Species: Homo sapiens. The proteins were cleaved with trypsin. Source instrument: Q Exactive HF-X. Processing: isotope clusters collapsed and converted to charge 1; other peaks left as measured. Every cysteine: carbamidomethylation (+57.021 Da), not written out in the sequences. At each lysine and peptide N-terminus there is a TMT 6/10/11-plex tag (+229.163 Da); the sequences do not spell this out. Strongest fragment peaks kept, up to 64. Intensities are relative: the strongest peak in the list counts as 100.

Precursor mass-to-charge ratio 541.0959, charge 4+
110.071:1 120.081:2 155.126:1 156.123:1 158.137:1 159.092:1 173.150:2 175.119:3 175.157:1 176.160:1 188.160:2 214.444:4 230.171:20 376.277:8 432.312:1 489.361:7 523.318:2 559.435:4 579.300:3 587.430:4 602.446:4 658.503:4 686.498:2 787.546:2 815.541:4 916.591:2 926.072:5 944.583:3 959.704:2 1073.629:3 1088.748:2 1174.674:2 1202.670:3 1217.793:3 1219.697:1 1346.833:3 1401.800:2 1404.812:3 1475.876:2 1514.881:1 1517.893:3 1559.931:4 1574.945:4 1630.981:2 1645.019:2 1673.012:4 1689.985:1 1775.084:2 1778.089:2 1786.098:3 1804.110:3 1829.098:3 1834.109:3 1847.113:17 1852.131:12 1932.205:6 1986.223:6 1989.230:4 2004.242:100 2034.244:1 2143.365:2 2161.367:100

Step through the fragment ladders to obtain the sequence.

Precursor m/z 541.0959, charge 4+, neutral mass 2160.354 Da.

y ladder as read from the C-terminus, with water plus a proton (19.018) as the base:
y1 376.277: +357.259 = K(+229.16)
y2 489.361: +113.084 = L/I
y3 602.446: +113.085 = L/I
y4 959.704: +357.258 = K(+229.16)
y5 1088.748: +129.044 = E
y6 1217.793: +129.045 = E
y7 1346.833: +129.040 = E
y8 1475.876: +129.043 = E
y9 1574.945: +99.069 = V
From the final y ion to the full peptide (MH+): 586.42 = K(+229.16) with the terminal +229.16

Reading the b ions from the N-terminus, with a proton (1.007) as the start:
b1 587.430: +586.423 = K(+229.16) with the terminal +229.16
b2 686.498: +99.068 = V
b3 815.541: +129.043 = E
b4 944.583: +129.042 = E
b5 1073.629: +129.046 = E
b6 1202.670: +129.041 = E
b7 1559.931: +357.261 = K(+229.16)
b8 1673.012: +113.081 = L/I
b9 1786.098: +113.086 = L/I
Spacing between the final b ion and MH+ minus water: 357.25 = K(+229.16)

It matches KVEEEEKLLK, which is 2160.354 Da by calculation. The ladders do not distinguish L from I.

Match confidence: 0.99
Ions assigned: 230.171 whole tag, 376.277 y1, 489.361 y2, 559.435 a1, 587.430 b1, 602.446 y3, 658.503 a2, 686.498 b2, 787.546 a3, 815.541 b3, 916.591 a4, 944.583 b4, 959.704 y4, 1073.629 b5, 1088.748 y5, 1174.674 a6, 1202.670 b6, 1217.793 y6, 1346.833 y7, 1475.876 y8, 1559.931 b7, 1574.945 y9, 1645.019 a8, 1673.012 b8, 1786.098 b9, 2161.367 prec